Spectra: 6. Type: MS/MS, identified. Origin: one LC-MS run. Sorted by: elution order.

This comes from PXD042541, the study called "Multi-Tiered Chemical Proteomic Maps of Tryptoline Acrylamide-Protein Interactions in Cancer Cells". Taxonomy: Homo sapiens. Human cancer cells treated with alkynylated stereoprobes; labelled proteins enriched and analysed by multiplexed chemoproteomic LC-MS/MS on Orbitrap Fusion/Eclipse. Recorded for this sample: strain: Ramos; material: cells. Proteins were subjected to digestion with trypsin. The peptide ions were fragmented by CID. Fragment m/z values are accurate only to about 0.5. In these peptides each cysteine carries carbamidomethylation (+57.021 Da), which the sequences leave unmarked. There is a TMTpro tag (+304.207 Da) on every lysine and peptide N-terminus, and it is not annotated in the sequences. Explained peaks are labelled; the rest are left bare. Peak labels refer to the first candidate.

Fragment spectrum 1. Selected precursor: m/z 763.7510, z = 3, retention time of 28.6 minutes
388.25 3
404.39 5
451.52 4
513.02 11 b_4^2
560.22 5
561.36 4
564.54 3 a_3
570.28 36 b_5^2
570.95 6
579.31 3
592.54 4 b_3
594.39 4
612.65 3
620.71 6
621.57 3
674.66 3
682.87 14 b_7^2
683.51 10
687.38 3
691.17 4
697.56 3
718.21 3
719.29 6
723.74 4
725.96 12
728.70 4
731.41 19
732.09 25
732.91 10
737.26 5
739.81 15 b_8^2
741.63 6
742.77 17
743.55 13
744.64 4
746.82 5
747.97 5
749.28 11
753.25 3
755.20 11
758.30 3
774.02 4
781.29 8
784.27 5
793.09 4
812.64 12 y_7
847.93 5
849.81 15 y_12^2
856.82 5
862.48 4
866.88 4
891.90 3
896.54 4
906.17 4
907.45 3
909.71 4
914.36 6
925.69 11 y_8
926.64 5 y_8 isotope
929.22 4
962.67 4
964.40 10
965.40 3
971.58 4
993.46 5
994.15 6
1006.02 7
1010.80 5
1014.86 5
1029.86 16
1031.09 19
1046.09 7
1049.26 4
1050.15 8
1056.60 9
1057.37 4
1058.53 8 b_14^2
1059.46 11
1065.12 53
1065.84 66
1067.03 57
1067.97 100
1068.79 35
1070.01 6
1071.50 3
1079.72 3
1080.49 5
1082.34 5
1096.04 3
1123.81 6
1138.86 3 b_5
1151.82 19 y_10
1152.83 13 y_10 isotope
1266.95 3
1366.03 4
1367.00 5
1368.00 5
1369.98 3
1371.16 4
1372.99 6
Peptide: GTEKNPEISFTQSSR, probability 0.99
Formula: C86[13C]14H163N23[15N]4O33 | Backbone bonds with an ion: 6 of 14 | Order not fixed by the main ion series: G1-E3, P6-E7, S9-S14

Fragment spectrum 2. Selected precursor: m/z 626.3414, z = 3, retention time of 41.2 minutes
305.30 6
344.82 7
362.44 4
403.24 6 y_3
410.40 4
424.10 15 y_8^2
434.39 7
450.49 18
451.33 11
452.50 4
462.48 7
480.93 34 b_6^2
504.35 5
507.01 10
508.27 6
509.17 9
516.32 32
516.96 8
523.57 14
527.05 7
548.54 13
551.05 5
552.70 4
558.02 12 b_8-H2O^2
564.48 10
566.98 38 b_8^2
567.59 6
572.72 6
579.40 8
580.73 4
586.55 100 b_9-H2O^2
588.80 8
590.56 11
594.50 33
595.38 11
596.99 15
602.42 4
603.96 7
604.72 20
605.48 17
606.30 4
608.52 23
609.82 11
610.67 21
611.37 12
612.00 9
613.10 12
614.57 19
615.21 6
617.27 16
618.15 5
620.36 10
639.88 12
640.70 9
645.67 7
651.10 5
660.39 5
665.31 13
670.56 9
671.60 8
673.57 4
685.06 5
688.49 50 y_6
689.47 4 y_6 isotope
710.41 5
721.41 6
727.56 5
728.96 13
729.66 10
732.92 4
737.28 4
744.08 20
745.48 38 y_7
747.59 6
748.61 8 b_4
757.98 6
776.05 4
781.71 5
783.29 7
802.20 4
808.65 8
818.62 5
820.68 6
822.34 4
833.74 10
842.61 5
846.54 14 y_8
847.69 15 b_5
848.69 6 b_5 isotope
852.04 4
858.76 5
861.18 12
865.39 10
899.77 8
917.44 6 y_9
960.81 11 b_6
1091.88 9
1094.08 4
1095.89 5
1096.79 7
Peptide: LQSDVLATGPTSNNR, probability 0.99
Formula: C72[13C]7H134N22[15N]2O28 | Backbone bonds with an ion: 7 of 14 | Order not fixed by the main ion series: L1-D4, P10-S12, N13-R15

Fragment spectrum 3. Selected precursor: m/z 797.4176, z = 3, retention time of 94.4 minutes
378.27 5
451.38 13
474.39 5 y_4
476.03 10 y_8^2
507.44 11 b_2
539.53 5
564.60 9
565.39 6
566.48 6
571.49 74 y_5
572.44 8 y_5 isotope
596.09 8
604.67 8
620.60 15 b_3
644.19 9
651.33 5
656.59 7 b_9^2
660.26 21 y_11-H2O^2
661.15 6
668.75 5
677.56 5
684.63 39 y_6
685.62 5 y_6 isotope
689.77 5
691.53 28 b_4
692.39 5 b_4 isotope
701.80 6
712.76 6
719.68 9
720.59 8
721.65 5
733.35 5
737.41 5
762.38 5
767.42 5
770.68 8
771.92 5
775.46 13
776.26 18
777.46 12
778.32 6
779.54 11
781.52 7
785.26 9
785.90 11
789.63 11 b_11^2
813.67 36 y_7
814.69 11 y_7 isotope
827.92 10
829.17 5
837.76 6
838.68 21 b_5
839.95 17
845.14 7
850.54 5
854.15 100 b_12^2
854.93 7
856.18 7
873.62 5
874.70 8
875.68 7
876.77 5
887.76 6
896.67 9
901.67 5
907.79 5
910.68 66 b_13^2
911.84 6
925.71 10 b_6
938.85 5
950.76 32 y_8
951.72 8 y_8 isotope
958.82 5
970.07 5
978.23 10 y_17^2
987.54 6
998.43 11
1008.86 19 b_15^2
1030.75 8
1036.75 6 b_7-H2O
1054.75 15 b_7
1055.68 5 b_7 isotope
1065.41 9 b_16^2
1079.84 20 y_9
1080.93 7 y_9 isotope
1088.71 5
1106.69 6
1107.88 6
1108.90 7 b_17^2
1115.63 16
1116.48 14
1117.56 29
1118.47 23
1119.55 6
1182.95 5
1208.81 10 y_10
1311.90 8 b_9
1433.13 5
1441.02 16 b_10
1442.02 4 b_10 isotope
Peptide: MALAFSEQEEHELPVLSR, probability 0.99
Formula: C99[13C]7H169N25[15N]2O33S | Backbone bonds with an ion: 17 of 17 | Order not fixed by the main ion series: none

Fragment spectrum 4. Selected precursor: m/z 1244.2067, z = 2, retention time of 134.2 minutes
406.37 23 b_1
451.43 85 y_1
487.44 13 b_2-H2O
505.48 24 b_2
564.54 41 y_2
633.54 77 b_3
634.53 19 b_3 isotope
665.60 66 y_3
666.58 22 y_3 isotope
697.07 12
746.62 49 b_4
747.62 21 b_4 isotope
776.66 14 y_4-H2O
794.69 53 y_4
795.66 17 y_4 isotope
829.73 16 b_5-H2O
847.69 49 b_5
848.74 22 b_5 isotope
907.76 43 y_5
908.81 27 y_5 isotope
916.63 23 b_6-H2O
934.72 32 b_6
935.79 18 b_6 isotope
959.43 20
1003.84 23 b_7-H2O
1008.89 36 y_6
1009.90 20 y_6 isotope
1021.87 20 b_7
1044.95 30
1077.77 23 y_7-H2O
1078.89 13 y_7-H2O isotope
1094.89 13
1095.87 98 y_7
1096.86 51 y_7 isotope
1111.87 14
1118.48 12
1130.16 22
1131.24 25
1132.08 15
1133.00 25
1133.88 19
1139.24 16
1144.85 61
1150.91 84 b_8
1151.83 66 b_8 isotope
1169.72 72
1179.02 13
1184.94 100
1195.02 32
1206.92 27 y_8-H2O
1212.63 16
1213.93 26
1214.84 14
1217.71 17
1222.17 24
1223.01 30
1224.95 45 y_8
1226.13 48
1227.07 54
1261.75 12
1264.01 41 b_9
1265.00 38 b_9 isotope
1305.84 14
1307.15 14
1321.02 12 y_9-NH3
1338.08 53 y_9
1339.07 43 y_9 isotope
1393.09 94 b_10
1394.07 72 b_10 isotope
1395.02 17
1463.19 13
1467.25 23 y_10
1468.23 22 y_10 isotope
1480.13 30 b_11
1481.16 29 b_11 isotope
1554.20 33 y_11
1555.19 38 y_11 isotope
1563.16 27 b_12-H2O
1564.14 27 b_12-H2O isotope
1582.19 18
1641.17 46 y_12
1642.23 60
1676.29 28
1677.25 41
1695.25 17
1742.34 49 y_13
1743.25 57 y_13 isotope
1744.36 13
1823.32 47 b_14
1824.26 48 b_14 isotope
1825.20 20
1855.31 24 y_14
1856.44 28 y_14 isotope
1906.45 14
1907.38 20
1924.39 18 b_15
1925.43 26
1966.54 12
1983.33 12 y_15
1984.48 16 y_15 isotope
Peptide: TVQLTSSELESTLETLK, probability 0.99
Formula: C96[13C]14H189N21[15N]4O38 | Backbone bonds with an ion: 16 of 16 | Order not fixed by the main ion series: none

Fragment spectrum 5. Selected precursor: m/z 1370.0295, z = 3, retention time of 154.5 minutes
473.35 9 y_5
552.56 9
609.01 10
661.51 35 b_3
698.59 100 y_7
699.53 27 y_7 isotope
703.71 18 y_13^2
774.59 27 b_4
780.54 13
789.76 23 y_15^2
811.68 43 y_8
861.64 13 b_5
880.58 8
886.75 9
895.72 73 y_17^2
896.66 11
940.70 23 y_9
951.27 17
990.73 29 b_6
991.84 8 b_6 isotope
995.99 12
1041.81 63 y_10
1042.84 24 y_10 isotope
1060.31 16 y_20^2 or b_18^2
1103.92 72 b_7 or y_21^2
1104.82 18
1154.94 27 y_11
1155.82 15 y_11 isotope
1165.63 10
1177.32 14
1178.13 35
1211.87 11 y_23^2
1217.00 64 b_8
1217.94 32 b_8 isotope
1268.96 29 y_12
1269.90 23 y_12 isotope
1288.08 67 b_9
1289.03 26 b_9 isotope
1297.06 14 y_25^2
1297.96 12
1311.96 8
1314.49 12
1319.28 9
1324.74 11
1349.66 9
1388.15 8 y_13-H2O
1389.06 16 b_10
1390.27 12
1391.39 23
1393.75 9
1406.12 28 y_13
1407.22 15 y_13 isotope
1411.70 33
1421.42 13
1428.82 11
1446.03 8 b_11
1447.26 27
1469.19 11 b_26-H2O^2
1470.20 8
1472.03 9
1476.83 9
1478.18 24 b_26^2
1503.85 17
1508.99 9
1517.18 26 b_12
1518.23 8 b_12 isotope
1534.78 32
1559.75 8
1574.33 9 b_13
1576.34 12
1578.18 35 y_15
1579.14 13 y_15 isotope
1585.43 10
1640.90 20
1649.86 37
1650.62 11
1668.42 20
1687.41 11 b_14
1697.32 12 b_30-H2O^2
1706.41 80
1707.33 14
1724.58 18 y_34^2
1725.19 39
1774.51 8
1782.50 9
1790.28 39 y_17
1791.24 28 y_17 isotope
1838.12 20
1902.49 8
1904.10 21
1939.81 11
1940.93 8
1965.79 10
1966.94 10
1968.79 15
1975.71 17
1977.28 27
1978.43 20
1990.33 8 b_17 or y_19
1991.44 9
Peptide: LQDISELLATGAGLSESEAEPDGDHNITELPQAVAGR, probability 0.99
Formula: C168[13C]7H284N46[15N]2O65 | Backbone bonds with an ion: 21 of 36 | Order not fixed by the main ion series: L1-D3, S15-E20, P21-D22, G23-D24, P31-Q32, A33-R37

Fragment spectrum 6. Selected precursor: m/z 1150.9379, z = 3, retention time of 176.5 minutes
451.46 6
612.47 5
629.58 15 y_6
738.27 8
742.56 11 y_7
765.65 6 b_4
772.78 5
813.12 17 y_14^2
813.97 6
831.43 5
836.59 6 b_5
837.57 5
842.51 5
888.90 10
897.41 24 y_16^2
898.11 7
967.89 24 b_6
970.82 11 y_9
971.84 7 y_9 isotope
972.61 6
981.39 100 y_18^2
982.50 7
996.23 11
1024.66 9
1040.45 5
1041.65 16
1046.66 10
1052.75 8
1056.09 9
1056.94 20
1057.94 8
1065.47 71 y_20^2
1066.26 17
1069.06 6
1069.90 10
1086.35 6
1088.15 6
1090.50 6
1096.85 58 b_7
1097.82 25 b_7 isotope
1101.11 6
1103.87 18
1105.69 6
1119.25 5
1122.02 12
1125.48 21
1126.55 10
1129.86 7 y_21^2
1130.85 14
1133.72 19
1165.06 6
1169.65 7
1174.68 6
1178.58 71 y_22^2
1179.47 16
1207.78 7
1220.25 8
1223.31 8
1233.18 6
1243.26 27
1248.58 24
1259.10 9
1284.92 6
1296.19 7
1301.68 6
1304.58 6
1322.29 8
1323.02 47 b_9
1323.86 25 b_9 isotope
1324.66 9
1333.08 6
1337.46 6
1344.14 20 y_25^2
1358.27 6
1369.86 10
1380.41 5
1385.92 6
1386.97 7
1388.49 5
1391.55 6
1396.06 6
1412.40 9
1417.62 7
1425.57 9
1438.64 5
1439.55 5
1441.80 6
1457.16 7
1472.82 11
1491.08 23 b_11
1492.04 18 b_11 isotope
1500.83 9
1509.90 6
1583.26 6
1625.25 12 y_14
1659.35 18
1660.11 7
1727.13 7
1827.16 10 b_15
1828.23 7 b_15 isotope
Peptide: EFLAAMEPEPAPAPAPEEWLDILGNGLLR, probability 0.90
Formula: C152[13C]7H245N35[15N]2O46S | Backbone bonds with an ion: 12 of 28 | Order not fixed by the main ion series: E1-A4, P10-A11, P12-A13, P14-A15, P16-L20, D21-I22, G24-R29